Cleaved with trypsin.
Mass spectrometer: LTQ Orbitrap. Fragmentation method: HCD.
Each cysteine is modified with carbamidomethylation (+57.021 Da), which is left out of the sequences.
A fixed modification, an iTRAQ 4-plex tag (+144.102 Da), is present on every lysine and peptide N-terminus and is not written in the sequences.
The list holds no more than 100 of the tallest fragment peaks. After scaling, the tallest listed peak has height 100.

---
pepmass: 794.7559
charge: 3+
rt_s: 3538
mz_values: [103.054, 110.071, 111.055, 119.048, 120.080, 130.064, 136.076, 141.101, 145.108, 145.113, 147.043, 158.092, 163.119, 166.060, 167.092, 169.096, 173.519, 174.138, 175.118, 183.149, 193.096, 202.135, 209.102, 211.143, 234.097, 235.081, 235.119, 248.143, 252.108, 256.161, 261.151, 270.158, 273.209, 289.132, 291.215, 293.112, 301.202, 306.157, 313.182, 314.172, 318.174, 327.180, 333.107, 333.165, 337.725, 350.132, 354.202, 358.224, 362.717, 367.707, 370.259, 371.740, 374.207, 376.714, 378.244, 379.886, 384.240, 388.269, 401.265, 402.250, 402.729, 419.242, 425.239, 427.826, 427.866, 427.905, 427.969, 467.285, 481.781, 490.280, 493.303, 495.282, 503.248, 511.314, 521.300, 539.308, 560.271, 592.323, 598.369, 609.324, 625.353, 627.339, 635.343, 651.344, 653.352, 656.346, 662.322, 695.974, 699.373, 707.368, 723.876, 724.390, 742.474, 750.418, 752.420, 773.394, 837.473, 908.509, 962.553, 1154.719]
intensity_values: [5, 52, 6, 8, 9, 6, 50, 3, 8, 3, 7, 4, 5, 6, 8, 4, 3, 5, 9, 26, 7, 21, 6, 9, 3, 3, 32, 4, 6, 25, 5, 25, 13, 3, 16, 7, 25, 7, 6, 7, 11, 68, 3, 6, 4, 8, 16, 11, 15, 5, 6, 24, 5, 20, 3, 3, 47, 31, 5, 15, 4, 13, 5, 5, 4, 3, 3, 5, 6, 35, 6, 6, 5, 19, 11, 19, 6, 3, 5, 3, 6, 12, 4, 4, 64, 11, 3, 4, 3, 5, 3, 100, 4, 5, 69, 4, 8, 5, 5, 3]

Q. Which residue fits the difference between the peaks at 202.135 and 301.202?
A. Gap: 99.067 | Match: valine (V) | Residue mass: 99.068

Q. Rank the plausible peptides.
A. GVTHNVPIYEGYALPHAIMR (99%)

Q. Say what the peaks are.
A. y6 724.390, b6 752.420, b5++ 327.180, b5 653.352, immonium H 110.071, immonium Y 136.076, b3-H2O 384.240, y4 490.280, int PH 235.119, int PI-CO 183.149, b2 301.202, b4++ 270.158, b1 202.135, b6++ 376.714, b4 539.308, a4 511.314, b3 402.250, a2 273.209, y3 419.242, y5 627.339, b4-H2O 521.300, b11++ 656.346, b5-H2O++ 318.174, int PI 211.143, y1 175.118, int YEG 350.132, y7 837.473, tag ion 145.108, y5++ 314.172, y2 306.157, int YE 293.112, b8++ 481.781, int HN 252.108, int HA 209.102, a5 625.353, int PIYEG 560.271, b6-H2O++ 367.707, b7++ 425.239, a1 174.138, b8 962.553, y6-NH3 707.368, y8 908.509, b4-H2O++ 261.151, int PIYE 503.248, int PIY 374.207, y1-NH3 158.092, b5-H2O 635.343, b13++ 773.394, y2-NH3 289.132

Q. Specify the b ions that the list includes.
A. b1, b2, b3, b4, b5, b6, b7, b8, b11 and b13.

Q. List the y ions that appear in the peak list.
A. y1, y2, y3, y4, y5, y6, y7 and y8.

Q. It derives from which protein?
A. Actin, alpha skeletal muscle (ACTA1, P68133), residues 160 to 179 (not unique: other genes encoding it, 3).